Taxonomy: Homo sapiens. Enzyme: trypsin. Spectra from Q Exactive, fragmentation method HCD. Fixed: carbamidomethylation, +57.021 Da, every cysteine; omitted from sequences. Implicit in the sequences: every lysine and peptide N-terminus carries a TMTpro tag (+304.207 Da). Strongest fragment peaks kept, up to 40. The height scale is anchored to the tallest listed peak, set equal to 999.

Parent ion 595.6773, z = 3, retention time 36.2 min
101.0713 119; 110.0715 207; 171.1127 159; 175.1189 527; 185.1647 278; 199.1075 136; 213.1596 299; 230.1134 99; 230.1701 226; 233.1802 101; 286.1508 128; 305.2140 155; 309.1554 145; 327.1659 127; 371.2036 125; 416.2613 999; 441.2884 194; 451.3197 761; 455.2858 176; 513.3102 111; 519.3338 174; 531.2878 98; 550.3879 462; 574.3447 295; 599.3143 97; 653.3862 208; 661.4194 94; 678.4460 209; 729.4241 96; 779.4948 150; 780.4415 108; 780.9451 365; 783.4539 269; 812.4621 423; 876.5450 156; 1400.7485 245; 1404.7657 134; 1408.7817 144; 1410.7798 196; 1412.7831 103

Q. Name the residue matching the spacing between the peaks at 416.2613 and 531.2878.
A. Gap: 115.0265 | Match: aspartate (D) | Residue mass: 115.0269

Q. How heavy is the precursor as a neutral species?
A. The neutral mass is 1784.010 Da, from (m/z − 1.00728) × 3.

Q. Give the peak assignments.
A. {"175.1189": "y1+", "416.2613": "y3+", "531.2878": "y4+", "729.4241": "y6+", "455.2858": "b3++", "286.1508": "y2-NH3+", "812.4621": "y7-CH4SO+", "574.3447": "parent-CH4SO+++", "101.0713": "Q immonium", "305.2140": "intact tag"}

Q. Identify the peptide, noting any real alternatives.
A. GKDM[+15.9949]VVDIQR, 99%

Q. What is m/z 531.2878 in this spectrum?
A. Peak at m/z 531.2878, assigned y4+: the last 4 residues (DIQR), charge 1+.

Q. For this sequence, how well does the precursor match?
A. m/z (calc) = 595.6777; error = -0.6 ppm.

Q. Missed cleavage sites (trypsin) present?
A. Missed cleavages: 1; C-terminal to K2.

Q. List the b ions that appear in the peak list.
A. b3.